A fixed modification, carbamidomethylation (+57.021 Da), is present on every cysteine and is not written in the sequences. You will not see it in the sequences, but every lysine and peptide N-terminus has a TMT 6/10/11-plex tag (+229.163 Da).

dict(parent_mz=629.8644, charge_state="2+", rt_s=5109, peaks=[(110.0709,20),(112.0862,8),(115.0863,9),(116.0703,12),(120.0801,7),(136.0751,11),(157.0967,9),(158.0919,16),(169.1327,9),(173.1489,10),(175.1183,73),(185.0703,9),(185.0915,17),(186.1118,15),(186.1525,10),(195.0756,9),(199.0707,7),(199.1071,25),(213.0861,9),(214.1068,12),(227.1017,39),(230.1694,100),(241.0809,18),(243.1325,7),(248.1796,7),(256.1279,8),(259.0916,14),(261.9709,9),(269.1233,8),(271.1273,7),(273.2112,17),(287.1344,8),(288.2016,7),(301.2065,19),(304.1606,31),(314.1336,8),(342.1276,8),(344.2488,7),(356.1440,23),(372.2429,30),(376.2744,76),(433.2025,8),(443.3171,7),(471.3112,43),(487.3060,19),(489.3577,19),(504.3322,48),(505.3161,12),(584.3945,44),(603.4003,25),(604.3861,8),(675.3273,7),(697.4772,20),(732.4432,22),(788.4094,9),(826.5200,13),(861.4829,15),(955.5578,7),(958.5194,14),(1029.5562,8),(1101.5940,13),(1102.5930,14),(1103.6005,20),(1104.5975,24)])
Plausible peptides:
1) AAVLLEQ[+0.9840]ER (99%)
Modifications: deamidation on Q7
Molecular formula: C52[13C]4H96N13[15N]O18
Monoisotopic mass: 1257.7132 Da
Error: +0.9 ppm
Intensity explained: 41%
Cleavages seen: 8 of 8
From protein: Splicing factor 3B subunit 2 (SF3B2, Q13435)
Protein positions: 184-192
Organism: Homo sapiens
Fragment annotation:
intact tag: 230.1694
y1: 175.1183
b4: 584.3945
b3: 471.3112
y2: 304.1606
b2: 372.2429
b5: 697.4772
b1: 301.2065
a1: 273.2112
y1-NH3: 158.0919
y8: 958.5194
b6: 826.5200
y6: 788.4094
immonium R-NH3: 112.0862
y3: 433.2025
y2-NH3: 287.1344
a3: 443.3171
a2: 344.2488
b7: 955.5578
y5: 675.3273

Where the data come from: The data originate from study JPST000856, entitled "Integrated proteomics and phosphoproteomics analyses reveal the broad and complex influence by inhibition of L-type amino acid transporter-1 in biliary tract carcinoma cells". Source species: Homo sapiens. Sample conditions: strain: HuCCT1; material: biliary tract cancer cells; extract: whole proteome. enzyme=trypsin. The instrument in this experiment was Q Exactive.